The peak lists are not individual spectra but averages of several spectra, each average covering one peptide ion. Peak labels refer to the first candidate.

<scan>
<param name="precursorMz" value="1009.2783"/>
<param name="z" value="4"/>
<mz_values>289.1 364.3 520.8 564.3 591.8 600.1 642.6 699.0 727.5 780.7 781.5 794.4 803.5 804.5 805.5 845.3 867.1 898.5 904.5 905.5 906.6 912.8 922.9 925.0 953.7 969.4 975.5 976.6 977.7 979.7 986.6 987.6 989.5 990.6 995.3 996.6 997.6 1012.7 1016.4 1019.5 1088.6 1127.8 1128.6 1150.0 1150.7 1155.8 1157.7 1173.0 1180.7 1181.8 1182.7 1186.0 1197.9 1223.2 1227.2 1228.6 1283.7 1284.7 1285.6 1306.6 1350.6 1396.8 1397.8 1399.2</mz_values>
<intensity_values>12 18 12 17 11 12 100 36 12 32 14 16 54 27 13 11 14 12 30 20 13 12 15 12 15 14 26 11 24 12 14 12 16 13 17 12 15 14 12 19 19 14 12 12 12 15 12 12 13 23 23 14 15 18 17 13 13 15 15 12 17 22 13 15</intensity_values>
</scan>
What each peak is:
y3 +GC[+57.0215]K: 364.3
y8: 803.5
y9 +T: 904.5
y10 +A: 975.5
y11 +L: 1088.6
y24++: 1181.8
b2 +C[+57.0215]Q: 289.1
b9++: 520.8
b10++ +S: 564.3
b12 +VG: 1283.7
b12++: 642.6
b13 +L: 1396.8
b13++: 699.0
b14++ +Y: 780.7
b20-H2O++: 1012.7
y8 isotope: 804.5
y9 isotope: 905.5
y10 isotope: 976.6
b13 isotope: 1397.8
Matches:
1. C[+57.0215]QQVTRPVASVGLYIPGGSAPLFSTVLM[+15.9949]LATPASIAGC[+57.0215]K | 90%
Theoretical neutral mass: 4033.0839 Da
Bond coverage: 12 of 38
Protein match: Histidinol dehydrogenase (hisD, P06988)
Residues: 117-155
Species: Escherichia coli

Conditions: Origin (species): Escherichia coli. The data were collected using HCD fragmentation. MS2 resolution: low (0.5 m/z tolerance).